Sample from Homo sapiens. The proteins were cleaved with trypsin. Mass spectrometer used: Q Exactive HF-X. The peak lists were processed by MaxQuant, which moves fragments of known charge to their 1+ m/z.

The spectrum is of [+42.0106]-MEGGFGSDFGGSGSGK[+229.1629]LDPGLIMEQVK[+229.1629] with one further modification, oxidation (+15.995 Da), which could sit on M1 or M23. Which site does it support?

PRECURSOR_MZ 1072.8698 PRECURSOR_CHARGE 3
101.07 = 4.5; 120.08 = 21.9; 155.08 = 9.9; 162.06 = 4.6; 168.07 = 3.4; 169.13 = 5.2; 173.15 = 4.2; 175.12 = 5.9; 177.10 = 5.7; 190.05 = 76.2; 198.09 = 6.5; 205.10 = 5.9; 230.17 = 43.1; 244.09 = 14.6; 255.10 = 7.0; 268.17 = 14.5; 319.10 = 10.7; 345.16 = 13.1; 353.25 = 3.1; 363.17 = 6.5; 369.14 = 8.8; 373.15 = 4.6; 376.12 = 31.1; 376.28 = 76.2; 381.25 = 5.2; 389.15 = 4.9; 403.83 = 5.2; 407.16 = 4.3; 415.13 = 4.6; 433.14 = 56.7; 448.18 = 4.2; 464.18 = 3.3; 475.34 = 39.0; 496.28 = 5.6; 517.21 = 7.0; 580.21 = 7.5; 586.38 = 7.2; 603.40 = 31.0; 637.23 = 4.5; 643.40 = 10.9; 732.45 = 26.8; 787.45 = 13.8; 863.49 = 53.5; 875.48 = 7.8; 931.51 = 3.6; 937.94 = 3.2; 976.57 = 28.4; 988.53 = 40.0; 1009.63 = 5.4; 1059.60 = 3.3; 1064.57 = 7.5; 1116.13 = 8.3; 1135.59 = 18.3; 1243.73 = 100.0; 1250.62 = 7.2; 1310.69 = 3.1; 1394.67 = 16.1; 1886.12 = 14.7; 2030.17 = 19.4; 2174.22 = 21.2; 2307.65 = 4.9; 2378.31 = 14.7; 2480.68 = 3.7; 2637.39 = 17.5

There is a fit between b1+ at 190.05, b4+ at 433.14 and y9+ at 1243.73 and M1, and none between b1+ at 190.05, b4+ at 433.14 and y9+ at 1243.73 and M23. Site: M1. Peptide: [+42.0106]-M[+15.9949]EGGFGSDFGGSGSGK[+229.1629]LDPGLIMEQVK[+229.1629].

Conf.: 0.99
What each peak is: 101.07 immonium Q, 120.08 immonium F, 155.08 int PG, 162.06 a1+, 177.10 int GF-CO, 190.05 b1+, 205.10 int GF, 230.17 whole tag, 244.09 int EGG, 255.10 b2-CH4SO+, 268.17 int PGL, 319.10 b2+, 369.14 b4-CH4SO+, 376.12 b3+, 376.28 y1+, 381.25 int PGLI, 389.15 int MEQ, 407.16 int FGSD, 415.13 b4-H2O+, 433.14 b4+, 475.34 y2+, 580.21 b5+, 586.38 y3-NH3+, 603.40 y3+, 637.23 b6+, 643.40 int GK[+229.1629]LD, 732.45 y4+, 863.49 y5+, 976.57 y6+, 1116.13 y18++, 1243.73 y9+, 1310.69 y22-NH3++, 1886.12 y13+, 2030.17 y15+, 2174.22 y17+, 2378.31 y19+, 2637.39 y22+